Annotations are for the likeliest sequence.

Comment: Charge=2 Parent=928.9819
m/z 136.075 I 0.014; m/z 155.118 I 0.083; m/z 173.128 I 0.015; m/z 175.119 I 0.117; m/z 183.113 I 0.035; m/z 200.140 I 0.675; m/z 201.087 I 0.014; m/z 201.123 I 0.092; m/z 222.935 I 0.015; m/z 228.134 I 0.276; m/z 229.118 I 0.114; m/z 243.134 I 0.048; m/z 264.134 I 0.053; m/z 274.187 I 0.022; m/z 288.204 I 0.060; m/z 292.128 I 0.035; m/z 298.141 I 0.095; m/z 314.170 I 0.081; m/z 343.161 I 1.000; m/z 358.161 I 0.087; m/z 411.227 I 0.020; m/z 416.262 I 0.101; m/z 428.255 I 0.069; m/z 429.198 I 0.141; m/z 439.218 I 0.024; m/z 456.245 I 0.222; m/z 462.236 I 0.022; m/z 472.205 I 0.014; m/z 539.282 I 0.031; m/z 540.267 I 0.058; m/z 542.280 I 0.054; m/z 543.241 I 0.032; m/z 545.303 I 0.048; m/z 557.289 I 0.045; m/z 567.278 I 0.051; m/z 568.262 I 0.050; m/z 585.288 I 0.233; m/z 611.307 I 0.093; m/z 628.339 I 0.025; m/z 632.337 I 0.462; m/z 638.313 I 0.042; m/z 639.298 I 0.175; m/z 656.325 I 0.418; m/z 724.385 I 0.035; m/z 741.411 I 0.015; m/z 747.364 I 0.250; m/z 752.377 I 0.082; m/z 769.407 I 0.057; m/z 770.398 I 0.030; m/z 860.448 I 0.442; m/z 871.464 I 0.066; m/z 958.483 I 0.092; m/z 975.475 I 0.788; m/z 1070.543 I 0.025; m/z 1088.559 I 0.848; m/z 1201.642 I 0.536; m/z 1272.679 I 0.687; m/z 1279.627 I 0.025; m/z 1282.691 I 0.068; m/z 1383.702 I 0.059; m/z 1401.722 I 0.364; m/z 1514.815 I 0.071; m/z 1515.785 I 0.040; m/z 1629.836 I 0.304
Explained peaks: 175.119 = y1 +R; 288.204 = y2 +L; 416.262 = y3 +Q; 545.303 = y4 +E; 632.337 = y5 +S; 747.364 = y6 +D; 860.448 = y7 +L; 975.475 = y8 +D; 1088.559 = y9 +L; 1201.642 = y10 +L; 1272.679 = y11 +A; 1401.722 = y12 +E; 1514.815 = y13 +L; 1629.836 = y14 +D; 228.134 = b2 +[Carbamidomethyl]-GI; 343.161 = b3 +D; 456.245 = b4 +L; 585.288 = b5 +E; 656.325 = b6 +A; 769.407 = b7 +L; 1070.543 = y9-H2O; 1383.702 = y12-H2O; 567.278 = b5-H2O; 638.313 = b6-H2O; 200.140 = a2; 741.411 = a7; 201.087 = int. EA; 201.123 = int. ID-CO; 229.118 = int. ID; 243.134 = int. LE; 314.170 = int. LEA; 358.161 = int. DLE; 429.198 = int. DLEA
Hits: {"[Carbamidomethyl]-GIDLEALLDLDSEQLR": 0.30}
Precursor neutral mass: 1855.949 Da

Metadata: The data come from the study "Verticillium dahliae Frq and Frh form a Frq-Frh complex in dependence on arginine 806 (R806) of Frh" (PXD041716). This sample is of Verticillium dahliae JR2 origin. The sample: strain: JR2; material: mycelium; medium: simulated xylem medium; time: 2 days; extract: GFP pull-down eluate. The protein sample was treated with trypsin for digestion. Data were collected on Q Exactive HF. Fragment peaks have been charge-reduced to 1+ wherever their charge could be determined.